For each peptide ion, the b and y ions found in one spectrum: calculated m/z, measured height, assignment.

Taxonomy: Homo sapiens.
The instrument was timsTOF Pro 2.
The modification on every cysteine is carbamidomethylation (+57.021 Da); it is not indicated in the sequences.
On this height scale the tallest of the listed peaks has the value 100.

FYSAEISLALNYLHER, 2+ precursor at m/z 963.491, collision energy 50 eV
304.162	41	y2+
311.139	40	b2+
398.171	50	b3+
441.220	57	y3+
469.208	28	b4+
554.305	80	y4+
598.251	46	b5+
711.335	84	b6+
717.368	27	y5+
798.367	55	b7+
831.411	52	y6+
911.451	15	b8+
944.495	100	y7+
982.488	62	b9+
1015.532	80	y8+
1095.572	14	b10+
1128.616	45	y9+
1215.648	80	y10+
1328.732	40	y11+
1457.775	4	y12+
1615.844	16	y14+

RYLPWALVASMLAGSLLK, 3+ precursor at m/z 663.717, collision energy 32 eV
450.758	100	b7++
500.292	58	b8++
517.334	28	y5+
588.372	37	y6+
701.456	22	y7+
787.425	97	b6+
832.496	37	y8+
900.509	57	b7+
919.528	31	y9+
990.565	24	y10+
999.577	6	b8+
1070.615	21	b9+
1288.687	33	b11+

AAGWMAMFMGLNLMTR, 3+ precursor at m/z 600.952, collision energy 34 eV
276.167	53	y2+
386.182	58	b4+
520.291	65	y4+
588.260	41	b6+
634.334	29	y5+
719.300	46	b7+
747.418	36	y6+
804.440	46	y7+
866.369	100	b8+
935.480	36	y8+
1054.431	24	b10+
1082.549	45	y9+
1213.589	6	y10+
1284.626	38	y11+

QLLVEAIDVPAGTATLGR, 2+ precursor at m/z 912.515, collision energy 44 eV
242.150	39	b2+
345.224	25	y3+
355.234	50	b3+
446.272	27	y4+
454.302	22	b4+
517.309	24	y5+
583.345	26	b5+
654.382	51	b6+
675.378	28	y7+
746.416	31	y8+
767.466	37	b7+
843.468	100	y9+
882.493	53	b8+
942.537	20	y10+
981.562	17	b9+
1057.564	34	y11+
1170.648	30	y12+
1206.673	16	b12+
1241.685	18	y13+
1307.721	13	b13+
1370.727	17	y14+
1469.796	23	y15+

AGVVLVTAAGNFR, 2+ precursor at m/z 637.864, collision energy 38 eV
228.134	13	b3+
322.187	51	y2+
327.203	45	b4+
440.287	94	b5+
493.252	69	y4+
539.355	52	b6+
564.289	52	y5+
635.326	72	y6+
640.403	41	b7+
736.374	60	y7+
835.442	100	y8+
948.526	88	y9+
1047.595	53	y10+

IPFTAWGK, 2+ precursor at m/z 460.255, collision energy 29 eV
390.214	100	y3+
459.260	62	b4+
461.251	61	y4+
562.298	56	y5+
709.367	62	y6+
806.420	29	y7+

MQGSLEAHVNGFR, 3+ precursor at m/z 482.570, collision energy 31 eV
322.187	23	y2+
365.193	40	y6++
379.209	42	y3+
400.712	47	y7++
465.233	40	y8++
477.229	22	b9++
493.252	35	y4+
521.775	31	y9++
565.291	44	y10++
592.320	57	y5+
593.802	64	y11++
729.379	58	y6+
800.416	100	y7+
929.459	51	y8+
1042.543	21	y9+
1129.575	15	y10+
1186.596	15	y11+

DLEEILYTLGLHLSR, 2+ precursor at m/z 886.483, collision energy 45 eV
229.118	75	b2+
262.151	46	y2+
358.161	71	b3+
487.203	45	b4+
512.294	19	y4+
600.288	59	b5+
625.378	45	y5+
682.399	65	y6+
713.372	62	b6+
795.484	33	y7+
876.435	43	b7+
896.531	100	y8+
977.483	43	b8+
1059.595	58	y9+
1172.679	59	y10+